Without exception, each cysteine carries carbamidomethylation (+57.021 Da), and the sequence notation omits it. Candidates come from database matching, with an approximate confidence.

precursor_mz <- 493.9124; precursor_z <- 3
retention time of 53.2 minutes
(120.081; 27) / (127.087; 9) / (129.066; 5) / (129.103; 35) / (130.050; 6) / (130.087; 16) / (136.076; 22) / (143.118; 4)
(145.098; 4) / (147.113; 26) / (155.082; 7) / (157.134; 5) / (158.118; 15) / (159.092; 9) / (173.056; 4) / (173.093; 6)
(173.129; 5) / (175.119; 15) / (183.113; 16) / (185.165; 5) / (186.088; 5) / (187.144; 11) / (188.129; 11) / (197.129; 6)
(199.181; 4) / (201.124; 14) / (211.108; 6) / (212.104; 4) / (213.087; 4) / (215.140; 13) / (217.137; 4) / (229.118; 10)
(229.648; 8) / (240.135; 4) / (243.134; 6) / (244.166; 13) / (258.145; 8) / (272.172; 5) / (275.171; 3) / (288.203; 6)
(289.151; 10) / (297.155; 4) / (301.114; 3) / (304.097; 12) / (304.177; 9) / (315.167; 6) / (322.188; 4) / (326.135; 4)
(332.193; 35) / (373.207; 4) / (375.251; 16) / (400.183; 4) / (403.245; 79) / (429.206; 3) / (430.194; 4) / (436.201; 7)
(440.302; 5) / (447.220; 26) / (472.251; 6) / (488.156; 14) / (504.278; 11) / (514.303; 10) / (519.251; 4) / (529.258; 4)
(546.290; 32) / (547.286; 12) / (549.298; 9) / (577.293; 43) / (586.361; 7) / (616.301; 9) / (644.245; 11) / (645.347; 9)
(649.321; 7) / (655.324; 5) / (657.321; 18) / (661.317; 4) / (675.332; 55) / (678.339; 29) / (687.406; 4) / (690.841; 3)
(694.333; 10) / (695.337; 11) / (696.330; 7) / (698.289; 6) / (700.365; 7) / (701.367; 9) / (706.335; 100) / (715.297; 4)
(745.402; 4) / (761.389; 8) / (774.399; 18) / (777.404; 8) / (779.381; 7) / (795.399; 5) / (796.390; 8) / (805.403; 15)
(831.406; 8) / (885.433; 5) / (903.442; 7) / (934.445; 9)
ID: [Carbamyl]-RFVMEVEVDGQK, probability 0.99
PTMs: carbamylation on the N-terminus; Molecular formula: C63H102N18O21S; Precursor mass error: -2.3 ppm; Precursor neutral mass: 1478.715 Da; Residues the ladder does not order: R1-M4
Fragment assignments: 147.113 [y1] | 275.171 [y2] | 332.193 [y3] | 447.220 [y4] | 546.290 [y5] | 675.332 [y6] | 774.399 [y7] | 903.442 [y8] | 577.293 [b4] | 289.151 [b4++] | 706.335 [b5] | 805.403 [b6] | 934.445 [b7] | 129.103 [y1-H2O] | 130.087 [y1-NH3] | 258.145 [y2-NH3] | 315.167 [y3-NH3] | 429.206 [y4-H2O] | 430.194 [y4-NH3] | 529.258 [y5-NH3] | 657.321 [y6-H2O] | 885.433 [y8-H2O] | 549.298 [a4] | 678.339 [a5] | 777.404 [a6] | 301.114 [internal-DGQ] | 400.183 [internal-VDGQ] | 120.081 [imm. F]

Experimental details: The sample is from Homo sapiens. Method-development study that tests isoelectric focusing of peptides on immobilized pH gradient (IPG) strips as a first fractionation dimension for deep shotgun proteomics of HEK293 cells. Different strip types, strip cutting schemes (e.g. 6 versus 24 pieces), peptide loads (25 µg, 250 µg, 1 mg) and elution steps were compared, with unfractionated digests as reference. The sample: run type: fraction series; strain: HEK293; material: cells; dose: 250 µg peptide; fraction: 03. Digestion protease: trypsin. The experiment used HCD for fragmentation.